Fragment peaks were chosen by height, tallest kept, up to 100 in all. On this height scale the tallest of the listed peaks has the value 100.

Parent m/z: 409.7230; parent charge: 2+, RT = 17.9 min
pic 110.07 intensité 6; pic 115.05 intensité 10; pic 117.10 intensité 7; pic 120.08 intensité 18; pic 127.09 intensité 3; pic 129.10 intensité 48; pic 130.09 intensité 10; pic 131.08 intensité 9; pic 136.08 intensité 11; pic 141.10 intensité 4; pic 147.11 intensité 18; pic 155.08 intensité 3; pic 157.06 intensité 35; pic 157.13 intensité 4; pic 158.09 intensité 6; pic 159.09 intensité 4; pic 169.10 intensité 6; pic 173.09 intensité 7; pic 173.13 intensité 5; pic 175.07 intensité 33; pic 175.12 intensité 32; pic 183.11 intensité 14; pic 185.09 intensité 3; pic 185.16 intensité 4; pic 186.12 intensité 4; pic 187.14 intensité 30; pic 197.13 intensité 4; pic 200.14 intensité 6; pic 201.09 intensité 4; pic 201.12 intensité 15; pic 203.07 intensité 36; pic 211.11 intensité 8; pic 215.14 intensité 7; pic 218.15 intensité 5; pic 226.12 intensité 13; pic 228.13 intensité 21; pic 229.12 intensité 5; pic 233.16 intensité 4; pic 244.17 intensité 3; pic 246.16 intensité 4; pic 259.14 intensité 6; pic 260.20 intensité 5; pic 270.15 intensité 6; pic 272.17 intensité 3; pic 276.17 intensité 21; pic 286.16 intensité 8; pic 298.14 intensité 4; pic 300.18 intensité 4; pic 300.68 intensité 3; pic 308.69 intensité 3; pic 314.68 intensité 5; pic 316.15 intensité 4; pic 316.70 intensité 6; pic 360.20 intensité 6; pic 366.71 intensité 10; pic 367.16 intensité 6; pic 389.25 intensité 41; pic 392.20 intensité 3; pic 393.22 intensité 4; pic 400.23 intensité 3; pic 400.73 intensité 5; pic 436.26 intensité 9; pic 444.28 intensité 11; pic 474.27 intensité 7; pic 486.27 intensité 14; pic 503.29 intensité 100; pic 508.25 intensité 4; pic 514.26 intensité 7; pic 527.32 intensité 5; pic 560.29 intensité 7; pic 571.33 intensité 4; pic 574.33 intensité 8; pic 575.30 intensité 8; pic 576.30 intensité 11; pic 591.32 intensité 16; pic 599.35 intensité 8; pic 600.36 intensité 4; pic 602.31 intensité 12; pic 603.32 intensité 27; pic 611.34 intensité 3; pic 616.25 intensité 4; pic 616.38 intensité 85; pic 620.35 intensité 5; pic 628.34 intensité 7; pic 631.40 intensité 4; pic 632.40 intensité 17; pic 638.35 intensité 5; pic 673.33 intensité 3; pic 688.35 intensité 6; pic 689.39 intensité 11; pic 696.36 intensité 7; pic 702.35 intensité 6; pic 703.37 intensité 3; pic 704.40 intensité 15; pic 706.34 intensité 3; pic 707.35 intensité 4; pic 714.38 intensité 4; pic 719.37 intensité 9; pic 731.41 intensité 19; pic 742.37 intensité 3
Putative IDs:
* SDLNLTR 0.99
Mods: none
Explained intensity: 38%
Bonds covered: 6 of 6
From protein: Nebulin-related-anchoring protein (Nrap, Q80XB4)
Location: 1654-1660
Annotated peaks:
  158.09 y1-NH3
  175.07 a2
  175.12 y1
  203.07 b2
  259.14 y2-NH3
  276.17 y2
  298.14 b3-H2O
  300.18 y5-NH3++
  308.69 y5++
  316.15 b3
  389.25 y3
  486.27 y4-NH3
  503.29 y4
  599.35 y5-NH3
  616.38 y5
  714.38 y6-NH3
  731.41 y6

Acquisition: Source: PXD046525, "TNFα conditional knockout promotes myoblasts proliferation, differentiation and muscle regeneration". The specimen is from Mus musculus. Proteolysis: trypsin. Setup: Orbitrap Exploris 480, HCD.